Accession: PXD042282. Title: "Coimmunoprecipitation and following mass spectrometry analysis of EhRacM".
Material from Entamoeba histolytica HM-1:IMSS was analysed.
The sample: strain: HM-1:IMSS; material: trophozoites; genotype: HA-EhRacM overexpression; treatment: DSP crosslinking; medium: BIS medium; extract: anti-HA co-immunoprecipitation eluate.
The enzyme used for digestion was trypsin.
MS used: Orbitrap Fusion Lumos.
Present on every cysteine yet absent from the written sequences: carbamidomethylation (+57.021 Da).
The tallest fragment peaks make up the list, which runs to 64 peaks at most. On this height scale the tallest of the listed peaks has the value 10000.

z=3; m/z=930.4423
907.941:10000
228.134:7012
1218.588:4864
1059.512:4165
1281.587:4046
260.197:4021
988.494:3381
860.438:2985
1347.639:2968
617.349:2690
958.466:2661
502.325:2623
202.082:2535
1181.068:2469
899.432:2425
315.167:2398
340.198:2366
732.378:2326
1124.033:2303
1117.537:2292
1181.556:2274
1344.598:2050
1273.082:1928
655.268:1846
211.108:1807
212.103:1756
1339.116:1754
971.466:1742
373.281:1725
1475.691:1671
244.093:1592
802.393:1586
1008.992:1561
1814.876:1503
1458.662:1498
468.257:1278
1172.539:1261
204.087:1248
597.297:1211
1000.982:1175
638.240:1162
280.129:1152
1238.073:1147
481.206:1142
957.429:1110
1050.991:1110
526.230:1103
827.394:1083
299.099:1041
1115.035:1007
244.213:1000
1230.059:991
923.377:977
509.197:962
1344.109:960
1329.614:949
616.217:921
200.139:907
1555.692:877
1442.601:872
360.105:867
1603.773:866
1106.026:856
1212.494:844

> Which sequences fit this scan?
LNSNNETTTPNKQETEQQDDEIIK
ID confidence: 99%
Lower-ranked matches: none found

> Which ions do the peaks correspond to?
200.139: a2+ | 202.082: NS internal | 211.108: b2-NH3+ | 212.103: PN internal | 228.134: b2+ | 244.093: NE internal | 260.197: y2+ | 315.167: b3+ | 340.198: PNK internal | 360.105: DDE internal | 373.281: y3+ | 468.257: PNKQ internal | 502.325: y4+ | 526.230: b5-NH3+ | 597.297: PNKQE internal | 617.349: y5+ | 655.268: b6-NH3+ | 732.378: y6+ | 802.393: y13++ | 860.438: y7+ | 899.432: y15-NH3++ | 907.941: y15++ | 957.429: b9-H2O+ | 958.466: y16++ | 971.466: y8-NH3+ | 988.494: y8+ | 1008.992: y17++ | 1050.991: y18-NH3++ | 1059.512: y18++ | 1115.035: y19-H2O++ | 1117.537: y9+ | 1124.033: y19++ | 1172.539: y20-NH3++ | 1181.068: y20++ | 1218.588: y10+ | 1238.073: y21++ | 1273.082: y22-NH3++ | 1281.587: y22++ | 1329.614: y11-H2O+ | 1347.639: y11+ | 1458.662: y12-NH3+ | 1475.691: y12+ | 1603.773: y13+ | 1814.876: y15+

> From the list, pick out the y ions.
y2, y3, y4, y5, y6, y7, y8, y9, y10, y11, y12, y13, y15, y16, y17, y18, y19, y20, y21 and y22.

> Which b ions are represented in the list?
b2 and b3.